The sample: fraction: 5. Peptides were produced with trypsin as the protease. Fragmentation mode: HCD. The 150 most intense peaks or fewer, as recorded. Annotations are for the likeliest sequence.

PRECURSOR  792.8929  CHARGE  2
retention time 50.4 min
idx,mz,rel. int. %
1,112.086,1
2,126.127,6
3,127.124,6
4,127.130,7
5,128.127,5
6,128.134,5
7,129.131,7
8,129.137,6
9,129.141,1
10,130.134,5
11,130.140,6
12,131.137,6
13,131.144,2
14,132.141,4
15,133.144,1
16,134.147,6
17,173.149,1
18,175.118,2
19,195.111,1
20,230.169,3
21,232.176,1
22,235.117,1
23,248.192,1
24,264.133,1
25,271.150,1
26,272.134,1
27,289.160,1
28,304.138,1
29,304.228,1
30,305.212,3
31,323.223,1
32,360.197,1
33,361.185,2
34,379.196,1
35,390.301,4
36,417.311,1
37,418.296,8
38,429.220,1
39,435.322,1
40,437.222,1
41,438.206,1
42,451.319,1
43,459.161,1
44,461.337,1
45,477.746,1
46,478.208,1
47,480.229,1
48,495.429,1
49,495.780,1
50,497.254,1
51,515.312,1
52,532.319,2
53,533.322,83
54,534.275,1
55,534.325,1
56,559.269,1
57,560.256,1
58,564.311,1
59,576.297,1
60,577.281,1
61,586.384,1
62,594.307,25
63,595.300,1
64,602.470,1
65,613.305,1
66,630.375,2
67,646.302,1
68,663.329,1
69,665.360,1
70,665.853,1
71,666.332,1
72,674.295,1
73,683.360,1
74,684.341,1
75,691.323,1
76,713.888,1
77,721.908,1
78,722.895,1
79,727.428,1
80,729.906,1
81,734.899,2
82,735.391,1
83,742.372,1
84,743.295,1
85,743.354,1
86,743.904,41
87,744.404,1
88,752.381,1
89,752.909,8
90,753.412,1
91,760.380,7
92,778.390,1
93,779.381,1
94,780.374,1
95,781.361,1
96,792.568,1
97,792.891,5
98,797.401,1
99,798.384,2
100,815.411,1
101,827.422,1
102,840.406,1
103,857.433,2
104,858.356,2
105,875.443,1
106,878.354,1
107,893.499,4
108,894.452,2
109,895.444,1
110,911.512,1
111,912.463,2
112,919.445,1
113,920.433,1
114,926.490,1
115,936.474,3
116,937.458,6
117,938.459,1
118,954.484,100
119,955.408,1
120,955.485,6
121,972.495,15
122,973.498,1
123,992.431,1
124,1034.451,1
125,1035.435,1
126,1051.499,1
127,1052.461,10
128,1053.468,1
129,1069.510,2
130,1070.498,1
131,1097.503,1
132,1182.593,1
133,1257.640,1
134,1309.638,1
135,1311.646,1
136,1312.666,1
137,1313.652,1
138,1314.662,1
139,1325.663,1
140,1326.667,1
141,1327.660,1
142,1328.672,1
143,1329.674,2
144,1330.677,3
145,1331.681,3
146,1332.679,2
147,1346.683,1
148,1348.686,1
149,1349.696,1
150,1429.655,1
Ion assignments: 175.118 (y1) | 289.160 (y2) | 360.197 (y3) | 497.254 (y4) | 594.307 (y5) | 858.356 (y7) | 955.408 (y8) | 478.208 (y8++) | 1052.461 (y9) | 418.296 (b1) | 533.322 (b2) | 630.375 (b3) | 727.428 (b4) | 271.150 (y2-H2O) | 272.134 (y2-NH3) | 480.229 (y4-NH3) | 577.281 (y5-NH3) | 663.329 (y6-H3PO4) | 743.295 (y6-H2O) | 760.380 (y7-H3PO4) | 857.433 (y8-H3PO4) | 429.220 (y8-H3PO4++) | 954.484 (y9-H3PO4) | 1034.451 (y9-H2O) | 1035.435 (y9-NH3) | 477.746 (y9-H3PO4++) | 1069.510 (y10-H3PO4) | 515.312 (b2-H2O) | 893.499 (b6-H3PO4) | 564.311 (b8-H3PO4++) | 390.301 (a1) | 743.904 (precursor-H3PO4++) | 792.891 (precursor++) | 195.111 (internal-PP) | 235.117 (internal-PH) | 459.161 (internal-PPPS[Phospho]) | 112.086 (imm(R-NH3)) | 305.212 (tag ion) | 126.127 (reporter) | 127.124 (reporter) | 127.130 (reporter) | 128.127 (reporter) | 128.134 (reporter) | 129.131 (reporter) | 129.137 (reporter) | 129.141 (reporter) | 130.134 (reporter) | 130.140 (reporter) | 131.137 (reporter) | 131.144 (reporter) | 132.141 (reporter) | 133.144 (reporter) | 134.147 (reporter) | 534.325 (b2 iso1) | 744.404 (precursor-H3PO4++ iso1) | 955.485 (y9-H3PO4 iso1) | 1053.468 (y9 iso1)
Sequence: [TMTpro]-LDPPPS[Phospho]PHANR
ID confidence: 0.98
Elemental formula: C60[13C]7H107N18[15N]2O22P; Calculated monoisotopic mass: 1583.7782 Da; Precursor error: -4.4 ppm; Explained intensity: 80%; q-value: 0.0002; Neutral mass: 1583.771 Da